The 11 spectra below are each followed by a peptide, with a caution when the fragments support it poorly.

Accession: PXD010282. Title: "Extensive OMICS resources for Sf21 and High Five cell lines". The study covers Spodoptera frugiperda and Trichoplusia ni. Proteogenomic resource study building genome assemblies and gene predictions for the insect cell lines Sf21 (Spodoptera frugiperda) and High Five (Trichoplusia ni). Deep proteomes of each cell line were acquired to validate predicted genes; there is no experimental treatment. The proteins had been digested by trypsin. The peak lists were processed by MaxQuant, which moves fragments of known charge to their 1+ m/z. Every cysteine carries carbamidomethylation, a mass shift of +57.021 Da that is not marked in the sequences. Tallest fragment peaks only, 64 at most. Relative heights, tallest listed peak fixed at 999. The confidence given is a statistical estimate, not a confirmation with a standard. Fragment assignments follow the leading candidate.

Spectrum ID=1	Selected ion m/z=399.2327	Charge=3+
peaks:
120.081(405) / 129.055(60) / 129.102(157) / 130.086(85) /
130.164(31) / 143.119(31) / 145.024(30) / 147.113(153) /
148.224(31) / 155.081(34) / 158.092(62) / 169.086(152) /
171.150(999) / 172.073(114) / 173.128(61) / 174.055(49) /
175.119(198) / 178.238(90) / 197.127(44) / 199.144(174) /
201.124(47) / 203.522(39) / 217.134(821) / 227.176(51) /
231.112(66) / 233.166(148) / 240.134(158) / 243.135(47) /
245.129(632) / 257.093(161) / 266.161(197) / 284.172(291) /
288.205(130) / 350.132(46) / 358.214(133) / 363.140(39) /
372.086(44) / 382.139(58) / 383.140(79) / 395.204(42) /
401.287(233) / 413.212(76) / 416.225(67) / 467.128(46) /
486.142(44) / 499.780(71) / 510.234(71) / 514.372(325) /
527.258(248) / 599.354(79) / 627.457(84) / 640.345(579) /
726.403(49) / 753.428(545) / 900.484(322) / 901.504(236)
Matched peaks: y1 (147.113), y2 (284.172), y3 (413.212), y4 (527.258), y5 (640.345), y6 (753.428), y7 (900.484), b2 (199.144), y1-H2O (129.102), y1-NH3 (130.086), y2-H2O (266.161), y3-H2O (395.204), y4-NH3 (510.234), a2 (171.150), internal VP (197.127), internal PF-CO (217.134), internal IL (227.176), internal PF (245.129), internal PFI (358.214), immonium F (120.081)
First choice: VVPFILNEHK
Assignment confidence: 95%
Alternatives: none

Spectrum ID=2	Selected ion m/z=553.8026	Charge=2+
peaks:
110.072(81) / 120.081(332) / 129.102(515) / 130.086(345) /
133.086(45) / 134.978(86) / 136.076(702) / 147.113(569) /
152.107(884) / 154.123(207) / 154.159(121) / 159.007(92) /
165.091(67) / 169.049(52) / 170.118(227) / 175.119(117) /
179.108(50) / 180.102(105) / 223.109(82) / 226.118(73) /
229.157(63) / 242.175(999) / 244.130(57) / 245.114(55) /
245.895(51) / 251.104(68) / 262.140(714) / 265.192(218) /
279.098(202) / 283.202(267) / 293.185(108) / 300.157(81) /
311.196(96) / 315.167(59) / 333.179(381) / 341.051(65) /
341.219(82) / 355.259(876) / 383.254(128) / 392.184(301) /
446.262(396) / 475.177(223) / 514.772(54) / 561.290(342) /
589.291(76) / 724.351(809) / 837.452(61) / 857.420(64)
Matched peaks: none
First choice: none found

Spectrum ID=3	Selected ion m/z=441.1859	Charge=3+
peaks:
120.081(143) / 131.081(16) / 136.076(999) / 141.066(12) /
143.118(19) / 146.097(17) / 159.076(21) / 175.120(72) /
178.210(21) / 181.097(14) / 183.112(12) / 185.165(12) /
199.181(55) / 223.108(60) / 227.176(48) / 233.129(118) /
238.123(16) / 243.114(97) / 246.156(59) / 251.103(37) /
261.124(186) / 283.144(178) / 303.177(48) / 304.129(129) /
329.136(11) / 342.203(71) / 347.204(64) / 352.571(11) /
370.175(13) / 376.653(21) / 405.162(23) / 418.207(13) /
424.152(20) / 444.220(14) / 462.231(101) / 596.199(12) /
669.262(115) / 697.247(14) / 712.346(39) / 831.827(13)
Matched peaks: none
First choice: none found

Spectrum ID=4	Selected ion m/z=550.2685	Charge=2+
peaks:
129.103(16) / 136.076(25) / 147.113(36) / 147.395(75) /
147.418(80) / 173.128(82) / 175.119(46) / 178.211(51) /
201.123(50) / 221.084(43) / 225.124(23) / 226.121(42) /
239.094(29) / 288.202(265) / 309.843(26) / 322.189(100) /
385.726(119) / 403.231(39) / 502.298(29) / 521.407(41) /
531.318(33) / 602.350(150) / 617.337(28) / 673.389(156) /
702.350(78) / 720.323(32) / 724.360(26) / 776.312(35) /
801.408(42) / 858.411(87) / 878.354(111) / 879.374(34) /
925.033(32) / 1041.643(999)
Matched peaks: none
First choice: unidentified

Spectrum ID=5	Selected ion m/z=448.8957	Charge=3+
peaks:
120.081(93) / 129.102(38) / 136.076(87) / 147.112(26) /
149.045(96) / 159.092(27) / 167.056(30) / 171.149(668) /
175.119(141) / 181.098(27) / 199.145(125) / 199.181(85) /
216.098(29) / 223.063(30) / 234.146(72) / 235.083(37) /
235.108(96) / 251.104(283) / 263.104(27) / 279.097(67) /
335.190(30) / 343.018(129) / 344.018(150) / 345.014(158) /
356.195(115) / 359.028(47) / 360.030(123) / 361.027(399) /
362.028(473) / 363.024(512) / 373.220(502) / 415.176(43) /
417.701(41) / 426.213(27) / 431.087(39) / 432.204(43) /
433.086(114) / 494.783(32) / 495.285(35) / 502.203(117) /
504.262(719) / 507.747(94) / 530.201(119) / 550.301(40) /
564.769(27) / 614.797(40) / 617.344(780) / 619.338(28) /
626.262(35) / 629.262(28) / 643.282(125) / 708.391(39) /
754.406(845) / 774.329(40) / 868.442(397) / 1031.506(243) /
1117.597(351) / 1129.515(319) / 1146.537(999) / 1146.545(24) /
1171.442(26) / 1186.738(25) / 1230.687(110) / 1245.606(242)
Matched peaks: none
First choice: none found

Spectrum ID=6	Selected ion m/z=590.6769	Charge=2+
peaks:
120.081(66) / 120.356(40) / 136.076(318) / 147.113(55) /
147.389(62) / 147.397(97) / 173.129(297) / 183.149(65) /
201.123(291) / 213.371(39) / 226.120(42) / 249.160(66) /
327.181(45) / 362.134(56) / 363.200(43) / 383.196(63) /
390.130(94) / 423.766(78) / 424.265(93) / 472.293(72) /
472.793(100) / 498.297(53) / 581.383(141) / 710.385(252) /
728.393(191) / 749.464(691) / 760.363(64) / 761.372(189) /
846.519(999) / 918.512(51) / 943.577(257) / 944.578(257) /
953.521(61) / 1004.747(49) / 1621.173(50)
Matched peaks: none
First choice: no confident match

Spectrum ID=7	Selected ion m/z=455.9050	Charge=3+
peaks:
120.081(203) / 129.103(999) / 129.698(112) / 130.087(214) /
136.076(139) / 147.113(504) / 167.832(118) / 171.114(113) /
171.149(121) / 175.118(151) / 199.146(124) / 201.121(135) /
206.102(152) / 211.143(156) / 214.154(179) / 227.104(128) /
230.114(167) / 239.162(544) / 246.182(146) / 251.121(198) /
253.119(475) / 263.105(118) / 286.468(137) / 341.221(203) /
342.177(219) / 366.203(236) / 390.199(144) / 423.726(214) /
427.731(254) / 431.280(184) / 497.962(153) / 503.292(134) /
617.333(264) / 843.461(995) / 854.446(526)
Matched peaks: none
First choice: no reliable match

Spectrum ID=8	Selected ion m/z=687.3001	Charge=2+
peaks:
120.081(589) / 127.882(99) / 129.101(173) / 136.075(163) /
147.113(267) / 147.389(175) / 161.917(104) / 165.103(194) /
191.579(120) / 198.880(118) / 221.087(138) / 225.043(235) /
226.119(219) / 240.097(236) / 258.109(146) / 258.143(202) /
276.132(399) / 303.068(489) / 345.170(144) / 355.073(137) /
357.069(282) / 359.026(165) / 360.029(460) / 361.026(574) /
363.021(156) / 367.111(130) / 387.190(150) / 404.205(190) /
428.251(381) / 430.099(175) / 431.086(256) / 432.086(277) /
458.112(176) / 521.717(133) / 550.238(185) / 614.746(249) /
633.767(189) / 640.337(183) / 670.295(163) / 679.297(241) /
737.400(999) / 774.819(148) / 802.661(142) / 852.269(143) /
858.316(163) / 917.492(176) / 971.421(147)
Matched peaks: none
First choice: unidentified

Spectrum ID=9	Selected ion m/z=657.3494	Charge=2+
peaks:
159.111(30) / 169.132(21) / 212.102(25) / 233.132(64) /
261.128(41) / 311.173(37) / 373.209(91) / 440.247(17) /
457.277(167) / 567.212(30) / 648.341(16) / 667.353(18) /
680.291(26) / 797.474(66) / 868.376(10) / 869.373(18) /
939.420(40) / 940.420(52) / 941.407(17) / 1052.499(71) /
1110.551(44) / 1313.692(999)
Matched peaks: none
First choice: no confident match

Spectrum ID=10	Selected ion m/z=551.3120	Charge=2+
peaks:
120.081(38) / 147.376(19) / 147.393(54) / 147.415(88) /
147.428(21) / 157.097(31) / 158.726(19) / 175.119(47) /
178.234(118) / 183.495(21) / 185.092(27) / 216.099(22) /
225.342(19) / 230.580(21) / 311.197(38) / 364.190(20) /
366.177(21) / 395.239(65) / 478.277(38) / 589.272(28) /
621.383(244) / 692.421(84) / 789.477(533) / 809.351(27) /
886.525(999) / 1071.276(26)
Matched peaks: none
First choice: no confident match

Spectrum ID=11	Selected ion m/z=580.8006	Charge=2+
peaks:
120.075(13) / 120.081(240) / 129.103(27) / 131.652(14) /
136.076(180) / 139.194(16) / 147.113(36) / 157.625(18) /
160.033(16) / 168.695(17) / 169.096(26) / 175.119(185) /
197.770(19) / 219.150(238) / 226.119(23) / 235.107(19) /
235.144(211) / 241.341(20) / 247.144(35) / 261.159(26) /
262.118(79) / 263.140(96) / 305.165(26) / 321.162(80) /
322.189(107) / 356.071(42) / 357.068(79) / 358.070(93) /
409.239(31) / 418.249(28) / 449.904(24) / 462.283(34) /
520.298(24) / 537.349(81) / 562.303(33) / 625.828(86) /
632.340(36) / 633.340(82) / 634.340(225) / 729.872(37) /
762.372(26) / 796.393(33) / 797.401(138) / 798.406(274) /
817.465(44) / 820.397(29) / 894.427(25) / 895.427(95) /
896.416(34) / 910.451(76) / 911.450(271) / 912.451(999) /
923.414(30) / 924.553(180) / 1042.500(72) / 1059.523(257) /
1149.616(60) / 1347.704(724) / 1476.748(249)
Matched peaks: none
First choice: no peptide assigned